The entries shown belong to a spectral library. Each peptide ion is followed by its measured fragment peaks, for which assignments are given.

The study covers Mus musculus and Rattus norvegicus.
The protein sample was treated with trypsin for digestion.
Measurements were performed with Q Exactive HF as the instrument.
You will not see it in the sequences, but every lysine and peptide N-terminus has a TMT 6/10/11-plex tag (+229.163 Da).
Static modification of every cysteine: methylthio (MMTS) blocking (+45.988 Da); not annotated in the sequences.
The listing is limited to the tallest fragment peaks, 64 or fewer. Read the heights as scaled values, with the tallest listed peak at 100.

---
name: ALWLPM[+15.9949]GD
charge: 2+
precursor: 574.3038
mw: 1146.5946
productMz: [120.080, 134.044, 136.075, 141.065, 153.101, 159.091, 169.060, 173.149, 175.118, 176.037, 176.159, 177.068, 181.096, 184.096, 186.152, 187.086, 188.158, 191.065, 205.063, 217.099, 230.169, 238.117, 245.094, 247.127, 273.211, 274.102, 284.086, 300.203, 300.222, 301.205, 302.096, 302.115, 312.175, 315.257, 321.073, 338.099, 343.231, 343.252, 348.084, 353.143, 371.154, 376.274, 386.294, 413.285, 414.289, 417.140, 435.152, 471.310, 529.353, 530.354, 540.404, 542.301, 556.374, 564.347, 572.372, 584.394, 599.369, 600.367, 628.382, 642.436, 685.455, 712.448, 713.451, 756.521]
rel: [3.5, 7.4, 3.3, 4.6, 24.5, 9.9, 5.1, 2.3, 3.0, 2.9, 2.2, 1.2, 18.5, 2.3, 1.2, 3.2, 3.8, 5.6, 4.9, 3.3, 53.2, 4.2, 45.5, 3.1, 33.3, 10.8, 3.5, 2.6, 2.4, 100.0, 3.3, 8.2, 1.2, 3.2, 1.2, 13.8, 2.2, 4.2, 3.8, 2.2, 23.0, 2.5, 24.1, 3.3, 90.1, 3.7, 50.4, 5.2, 2.5, 2.5, 2.8, 5.6, 6.1, 1.3, 27.0, 4.1, 3.8, 97.4, 1.3, 2.6, 11.3, 3.7, 89.9, 2.1]
ion: [null, "y1+", null, null, null, "immonium W", null, null, null, null, null, "int(M[+15.9949]G-CO)", null, null, null, null, null, "y2+", "int(M[+15.9949]G)", "int(PM[+15.9949]-CO)", "tag ion", null, "int(PM[+15.9949])", null, "a1+", "y3-CH4SO+", null, null, null, "b1+", null, "int(PM[+15.9949]G)", null, null, null, "y3+", null, null, null, null, "y4-CH4SO+", null, "a2+", null, "b2+", "y4-H2O+", "y4+", null, null, null, null, "prec-CH4SO++", null, null, "a3+", null, null, "b3+", null, null, "a4+", null, "b4+", null]
Certainty: 0.99

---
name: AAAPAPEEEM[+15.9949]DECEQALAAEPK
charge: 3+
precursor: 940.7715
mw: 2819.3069
productMz: [157.133, 169.096, 185.127, 188.159, 195.075, 199.070, 199.106, 200.102, 213.085, 214.099, 227.101, 230.169, 240.096, 241.081, 245.075, 251.050, 256.163, 259.073, 259.091, 263.068, 273.211, 279.045, 301.205, 328.112, 344.247, 356.143, 357.120, 372.242, 374.099, 376.273, 388.114, 392.110, 407.103, 415.284, 442.276, 443.279, 472.324, 473.326, 478.138, 485.184, 540.331, 583.373, 584.354, 602.367, 610.365, 611.368, 673.404, 744.441, 747.245, 837.462, 857.524, 876.286, 928.562, 950.395, 966.505, 973.389, 982.394, 1056.616, 1095.547, 1154.328, 1242.579, 1282.389, 1357.607, 1486.647]
rel: [2.8, 2.7, 3.8, 2.0, 3.3, 2.8, 6.4, 2.6, 2.0, 3.0, 12.6, 30.1, 4.2, 3.3, 4.6, 2.5, 2.7, 2.8, 2.3, 4.6, 7.2, 3.8, 21.0, 2.3, 9.0, 9.3, 4.5, 37.2, 3.4, 15.1, 2.5, 3.9, 3.7, 8.2, 2.7, 63.5, 3.7, 100.0, 2.1, 4.3, 8.5, 12.3, 9.3, 17.4, 3.2, 69.9, 26.4, 24.5, 3.5, 10.2, 12.5, 4.0, 6.8, 3.6, 8.7, 3.2, 21.0, 2.2, 7.0, 2.4, 4.0, 2.4, 2.8, 5.6]
ion: ["int(AL-CO)", "int(AP)", "int(AL)", null, null, null, "int(PE-CO)", "int(QA)", null, null, "int(PE)", "tag ion", null, "int(EE-H2O)", "int(DE)", "int(EC-CO)", "int(ALA)", null, "int(EE)", "int(M[+15.9949]D)", "a1+", "int(EC)", "b1+", null, "a2+", "int(PEE)", null, "b2+", "int(EM[+15.9949]D-H2O)", "y1+", null, "int(EM[+15.9949]D)", "int(CEQ)", "a3+", null, "b3+", null, "y2+", "int(CEQA)", "int(PEEE)", "b4+", "a5+", "y3-H2O+", "y3+", null, "b5+", "y4+", "y5+", "int(PEEEM[+15.9949]D)", "b7+", "y6+", null, "y7+", null, "b8+", null, null, "y8+", "b9+", null, "b10+", null, "b11+", "b12+"]
Certainty: 0.99